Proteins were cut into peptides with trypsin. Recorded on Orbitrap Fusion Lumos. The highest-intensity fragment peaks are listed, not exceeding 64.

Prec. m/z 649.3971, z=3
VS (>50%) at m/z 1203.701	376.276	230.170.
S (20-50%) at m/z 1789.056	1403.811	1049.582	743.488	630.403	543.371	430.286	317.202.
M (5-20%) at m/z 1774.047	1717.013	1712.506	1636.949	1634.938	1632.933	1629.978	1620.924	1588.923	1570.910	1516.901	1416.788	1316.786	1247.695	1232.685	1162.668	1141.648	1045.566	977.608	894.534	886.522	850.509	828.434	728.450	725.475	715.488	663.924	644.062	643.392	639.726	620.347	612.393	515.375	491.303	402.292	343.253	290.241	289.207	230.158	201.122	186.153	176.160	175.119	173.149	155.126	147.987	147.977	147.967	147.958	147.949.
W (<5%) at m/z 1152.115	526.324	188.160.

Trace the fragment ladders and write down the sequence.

Since the precursor at m/z 649.3971 has charge 3+, its neutral mass is 1945.169 Da.

We read the y series from the C-terminus, starting from water plus a proton (19.018):
y1 376.276: +357.258 = K(+229.16)
y2 491.303: +115.027 = D
y3 620.347: +129.044 = E
y4 977.608: +357.261 = K(+229.16)
y6 1203.701: +226.093 = a gap consistent with E + P
y7 1316.786: +113.085 = L/I
y8 1403.811: +87.025 = S
y9 1516.901: +113.090 = L/I
y10 1629.978: +113.077 = L/I
How far from the last y ion to MH+? 316.20 = S with the terminal +229.16

b ladder, read from the N-terminal end, beginning with a proton (1.007):
b1 317.202: +316.195 = S with the terminal +229.16
b2 430.286: +113.084 = L/I
b3 543.371: +113.085 = L/I
b4 630.403: +87.032 = S
b5 743.488: +113.085 = L/I
b 1570.910: +827.422 = an unresolved gap
From the last b ion to the whole peptide (MH+, less water): 357.26 = K(+229.16)

That gives (tmt)-SLLSL<gap 226.093>K(tmt)EDK(tmt); these steps do not settle the rest. L is written for L/I.

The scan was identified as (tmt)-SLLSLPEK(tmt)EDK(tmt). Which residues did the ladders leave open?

226.093: PE, 226.095 by calculation
Calculated mass 1945.170 Da; observed 1945.169 Da.

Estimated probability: 99%
Identified fragments: 230.170: cleaved tag, 376.276: y1, 1203.701: y6, 630.403: b4, 430.286: b2, 317.202: b1, 543.371: b3, 743.488: b5, 1403.811: y8, 1570.910: b10, 977.608: y4, 1516.901: y9, 402.292: a2, 612.393: b4-H2O, 491.303: y2, 1316.786: y7, 725.475: b5-H2O, 620.347: y3, 289.207: a1, 828.434: int PEK(tmt)ED, 643.392: precursor-H2O^3, 1629.978: y10, 515.375: a3, 663.924: b8^2, 715.488: a5, 728.450: b9^2, 201.122: int LS